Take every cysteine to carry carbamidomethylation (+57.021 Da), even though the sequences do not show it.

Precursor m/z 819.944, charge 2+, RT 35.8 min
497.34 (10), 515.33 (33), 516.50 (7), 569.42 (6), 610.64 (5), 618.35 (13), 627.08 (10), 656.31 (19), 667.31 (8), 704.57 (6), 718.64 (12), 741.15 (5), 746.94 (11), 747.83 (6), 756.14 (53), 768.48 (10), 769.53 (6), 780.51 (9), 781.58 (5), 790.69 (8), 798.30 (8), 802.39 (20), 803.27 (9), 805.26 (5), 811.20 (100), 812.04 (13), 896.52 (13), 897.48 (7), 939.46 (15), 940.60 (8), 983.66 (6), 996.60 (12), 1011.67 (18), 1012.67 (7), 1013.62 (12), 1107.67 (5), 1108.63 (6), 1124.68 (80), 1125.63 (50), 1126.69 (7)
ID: RPSPMSPWGKPTLGK
Certainty: confident
Could also be: none in contention
PTMs: none
Chemical formula: C74H119N21O19S
Theoretical neutral mass: 1637.8712 Da
Matched intensity: 58%
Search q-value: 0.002
Protein: Large ribosomal subunit protein uL2 (rplB, A6QJ89)
Fragment annotation: y(5)-H2O 497.34; y(5) 515.33; y(5) M+1 516.50; b(5) 569.42; b(6) 656.31; b(13)^2 718.64; b(14)^2 746.94; precursor-H2O^2 811.20; b(8) 939.46; b(8) M+1 940.60; y(9) 983.66; b(9) 996.60; b(10)-NH3 1107.67; b(10) 1124.68; b(10) M+1 1125.63

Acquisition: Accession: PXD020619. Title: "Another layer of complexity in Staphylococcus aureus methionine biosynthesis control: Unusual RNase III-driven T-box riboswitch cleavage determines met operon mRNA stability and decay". In terms of species, the sample is from Staphylococcus aureus subsp. aureus str. Newman. The sample: strain: Newman; material: cells; medium: chemically defined medium without methionine; treatment: methionine addition after methionine deprivation; dose: 10 mM methionine; time: 240 min after methionine addition; method: Orbitrap Elite, label-free. Cleavage enzyme: trypsin. Acquired with CID fragmentation. MS2 resolution: low (0.5 m/z tolerance).